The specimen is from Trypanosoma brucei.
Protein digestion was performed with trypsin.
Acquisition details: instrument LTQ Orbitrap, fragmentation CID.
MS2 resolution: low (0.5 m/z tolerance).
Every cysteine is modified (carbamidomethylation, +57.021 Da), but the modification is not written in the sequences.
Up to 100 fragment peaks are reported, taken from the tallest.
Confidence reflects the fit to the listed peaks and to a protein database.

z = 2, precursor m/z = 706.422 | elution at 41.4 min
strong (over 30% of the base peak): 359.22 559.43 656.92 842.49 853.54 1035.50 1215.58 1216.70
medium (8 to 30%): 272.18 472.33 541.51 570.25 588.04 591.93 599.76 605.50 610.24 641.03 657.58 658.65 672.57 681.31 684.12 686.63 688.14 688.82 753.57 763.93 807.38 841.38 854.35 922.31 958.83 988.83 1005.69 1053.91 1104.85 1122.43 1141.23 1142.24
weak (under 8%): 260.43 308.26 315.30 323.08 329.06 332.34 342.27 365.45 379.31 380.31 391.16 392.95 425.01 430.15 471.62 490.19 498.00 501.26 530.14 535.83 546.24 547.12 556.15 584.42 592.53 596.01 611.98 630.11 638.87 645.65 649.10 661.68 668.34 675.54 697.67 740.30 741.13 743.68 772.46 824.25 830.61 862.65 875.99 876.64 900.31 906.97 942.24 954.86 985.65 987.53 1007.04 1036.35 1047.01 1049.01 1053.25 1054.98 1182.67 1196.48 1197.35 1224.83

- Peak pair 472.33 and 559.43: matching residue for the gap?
  That is a gap of 87.10, so it matches serine (S) (residue mass 87.03).

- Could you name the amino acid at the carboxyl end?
  R, that is, arginine.

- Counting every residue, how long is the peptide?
  Number of residues: 13.

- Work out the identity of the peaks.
  272.18 y2, 342.27 y3-NH3, 359.22 y3, 379.31 a4, 472.33 y4, 559.43 y5, 570.25 b5, 656.92 y12++, 672.57 y6, 740.30 b7, 753.57 y7-H2O, 842.49 y8, 853.54 b8, 854.35 b8 13C, 987.53 y9-H2O, 1005.69 y9, 1035.50 b10-H2O, 1036.35 b10-H2O 13C, 1215.58 y11, 1216.70 y11 13C

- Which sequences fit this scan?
    VPPIYAVLSLSPR: 0.99

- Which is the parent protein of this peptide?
  Thioredoxin, putative (Tb04.1H19.870, Q584E2), residues 174 to 186.

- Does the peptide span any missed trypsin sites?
  No missed sites.

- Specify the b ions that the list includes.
  b5, b7 and b8.